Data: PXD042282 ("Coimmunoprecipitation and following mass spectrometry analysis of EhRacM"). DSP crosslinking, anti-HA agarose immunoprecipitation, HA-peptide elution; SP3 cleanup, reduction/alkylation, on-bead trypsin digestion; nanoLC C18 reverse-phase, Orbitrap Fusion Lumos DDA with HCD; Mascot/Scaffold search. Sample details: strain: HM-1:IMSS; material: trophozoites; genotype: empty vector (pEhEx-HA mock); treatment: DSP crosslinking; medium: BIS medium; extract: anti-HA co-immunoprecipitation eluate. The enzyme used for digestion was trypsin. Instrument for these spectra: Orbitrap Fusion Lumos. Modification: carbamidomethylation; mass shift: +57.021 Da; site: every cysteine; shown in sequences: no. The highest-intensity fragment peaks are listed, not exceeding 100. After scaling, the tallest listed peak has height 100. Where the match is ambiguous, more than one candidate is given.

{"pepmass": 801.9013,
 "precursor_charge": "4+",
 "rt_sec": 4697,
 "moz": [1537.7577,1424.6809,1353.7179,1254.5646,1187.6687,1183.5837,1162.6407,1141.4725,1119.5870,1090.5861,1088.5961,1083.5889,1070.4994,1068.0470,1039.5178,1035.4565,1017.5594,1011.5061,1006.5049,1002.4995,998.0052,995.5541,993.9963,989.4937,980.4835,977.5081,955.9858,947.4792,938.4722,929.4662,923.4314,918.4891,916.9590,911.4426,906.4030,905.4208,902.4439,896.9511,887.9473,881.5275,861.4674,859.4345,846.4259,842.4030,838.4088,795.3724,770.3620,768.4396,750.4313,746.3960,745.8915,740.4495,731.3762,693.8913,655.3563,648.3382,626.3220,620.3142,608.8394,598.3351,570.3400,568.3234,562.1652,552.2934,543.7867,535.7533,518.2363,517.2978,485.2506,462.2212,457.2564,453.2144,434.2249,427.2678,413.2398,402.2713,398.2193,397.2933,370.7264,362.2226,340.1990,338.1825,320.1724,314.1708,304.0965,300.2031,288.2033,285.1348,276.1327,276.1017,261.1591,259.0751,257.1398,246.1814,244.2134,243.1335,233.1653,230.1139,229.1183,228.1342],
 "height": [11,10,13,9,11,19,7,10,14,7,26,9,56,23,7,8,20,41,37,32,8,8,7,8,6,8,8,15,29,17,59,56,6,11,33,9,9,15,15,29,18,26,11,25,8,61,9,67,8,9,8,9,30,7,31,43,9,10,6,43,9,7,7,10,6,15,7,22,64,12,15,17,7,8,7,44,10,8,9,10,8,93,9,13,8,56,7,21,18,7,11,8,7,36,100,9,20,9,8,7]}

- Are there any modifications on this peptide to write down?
  Yes. Present: oxidation on M23.

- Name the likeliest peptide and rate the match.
  TVHFIGLLSDGNVHSNTTQLFQM(+15.99)MDGVVK
Est. probability: 90%
Also possible: TVHFIGLLSDGNVHSNTTQLFQMM(+15.99)DGVVK, 5%
The site of the modification is ambiguous.

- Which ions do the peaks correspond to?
  230.11 TQ internal | 233.17 FI-CO internal | 246.18 y2 | 257.14 HF-CO internal | 261.16 FI internal | 276.10 QM(+15.99) internal | 276.13 FQ internal | 285.13 HF internal | 304.10 MDG internal | 320.17 b3-H2O | 338.18 b3 | 398.22 HFI internal | 402.27 y4 | 453.21 y8-H2O^2 | 457.26 a4 | 462.22 y8^2 | 485.25 b4 | 517.30 y5 | 535.75 y9^2 | 570.34 a5 | 598.34 b5 | 648.34 y6 | 655.36 b6 | 731.38 y7-CH4SO | 740.45 a7 | 745.89 b14^2 | 746.40 b14^2 iso1 | 750.43 b7-H2O | 768.44 b7 | 795.37 y7 | 846.43 b16^2 | 859.43 y8-CH4SO | 881.53 b8 | 887.95 b17-H2O^2 | 896.95 b17^2 | 905.42 y8-H2O | 906.40 y8-NH3 | 923.43 y8 | 938.47 b18-H2O^2 | 947.48 b18^2 | 1002.50 b19-H2O^2 | 1006.50 y9-CH4SO | 1011.51 b19^2 | 1068.05 b20^2 | 1070.50 y9 | 1083.59 b10 | 1119.59 y10-CH4SO | 1183.58 y10 | 1353.72 b13

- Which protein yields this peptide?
  phosphoglycerate mutase (2,3-diphosphoglycerate-independent) (EHI_050940, C4LTW4), residues 126 to 154 (shared; other genes: 1).

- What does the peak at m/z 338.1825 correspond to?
  The peak at m/z 338.1825 is assigned to b3, which represents the first 3 residues (TVH), charge 1+.

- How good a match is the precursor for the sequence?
  The error is +0.5 ppm, given a calculated m/z of 801.9009.

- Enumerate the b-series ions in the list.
  b3, b4, b5, b6, b7, b8, b10, b13, b14, b16, b17, b18, b19 and b20.